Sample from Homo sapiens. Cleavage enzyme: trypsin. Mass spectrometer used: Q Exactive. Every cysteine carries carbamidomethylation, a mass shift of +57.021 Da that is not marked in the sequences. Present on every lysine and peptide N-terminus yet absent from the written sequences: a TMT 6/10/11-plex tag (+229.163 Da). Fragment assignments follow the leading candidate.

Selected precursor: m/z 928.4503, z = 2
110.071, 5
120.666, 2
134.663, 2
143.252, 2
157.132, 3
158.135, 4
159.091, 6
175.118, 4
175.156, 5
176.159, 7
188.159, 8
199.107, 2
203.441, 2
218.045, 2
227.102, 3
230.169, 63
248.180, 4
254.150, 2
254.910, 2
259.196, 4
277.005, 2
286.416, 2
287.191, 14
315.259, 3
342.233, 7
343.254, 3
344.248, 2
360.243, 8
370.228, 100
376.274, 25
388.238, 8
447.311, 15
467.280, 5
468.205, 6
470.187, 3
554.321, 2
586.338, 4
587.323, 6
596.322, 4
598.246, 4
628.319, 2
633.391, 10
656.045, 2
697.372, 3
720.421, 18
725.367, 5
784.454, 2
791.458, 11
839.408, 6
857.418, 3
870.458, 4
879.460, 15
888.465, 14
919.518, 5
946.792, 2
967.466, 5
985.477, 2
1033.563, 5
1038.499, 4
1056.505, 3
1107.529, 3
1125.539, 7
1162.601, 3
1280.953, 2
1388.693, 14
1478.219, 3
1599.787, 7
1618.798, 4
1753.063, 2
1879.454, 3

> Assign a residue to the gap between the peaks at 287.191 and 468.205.
Gap of 181.014 observed, consistent with residue mass 181.014 for threonine (T) with phosphorylation.

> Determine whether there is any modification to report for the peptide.
Yes. To be listed: phosphorylation on T2.

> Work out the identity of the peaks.
376.274,y1 +K
447.311,y2 +A
633.391,y3 +W
720.421,y4 +S
791.458,y5 +A
919.518,y6 +Q
1033.563,y7 +N
1162.601,y8 +E
1388.693,y10 +PE
287.191,b1 +G
468.205,b2 +T[Phospho]
370.228,b2-H3PO4
467.280,b3-H3PO4
596.322,b4-H3PO4
725.367,b5-H3PO4
839.408,b6-H3PO4
967.466,b7-H3PO4
1038.499,b8-H3PO4
1125.539,b9-H3PO4
259.196,a1
879.460,parent-H3PO4(2+)
199.107,int(PE-CO)
227.102,int(PE)
470.187,int(PEEN)
598.246,int(PEENQ)
159.091,imm. W
230.169,intact tag

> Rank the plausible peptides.
1. GT[Phospho]PEENQASWAK (high, 99%)